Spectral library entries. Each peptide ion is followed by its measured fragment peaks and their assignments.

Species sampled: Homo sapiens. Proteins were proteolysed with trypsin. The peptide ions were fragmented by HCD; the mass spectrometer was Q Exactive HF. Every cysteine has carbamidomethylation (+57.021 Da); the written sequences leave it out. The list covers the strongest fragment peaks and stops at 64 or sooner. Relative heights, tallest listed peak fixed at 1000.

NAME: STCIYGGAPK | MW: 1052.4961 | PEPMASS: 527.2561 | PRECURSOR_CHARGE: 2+
Product m/z  INTENSITY  annotation
244.166  1000  y2
592.307  706  y6
133.044  665  C(cam) immonium
246.128  498
116.071  452
161.093  394  a2
429.248  358  y5
86.097  341  L/I immonium
143.082  305
136.076  275  Y immonium
331.109  269  b3-H2O
189.087  213  b2
1040.602  203
84.081  148  K-NH3 immonium
129.103  145  y1-H2O
300.033  137
226.156  135  y2-H2O
705.393  134  y7
147.113  125  y1
84.045  101
1040.336  99
865.421  90  y8
110.072  85
240.100  81
74.061  72  T immonium
124.183  70
//
Confidence in the match: very high, 99%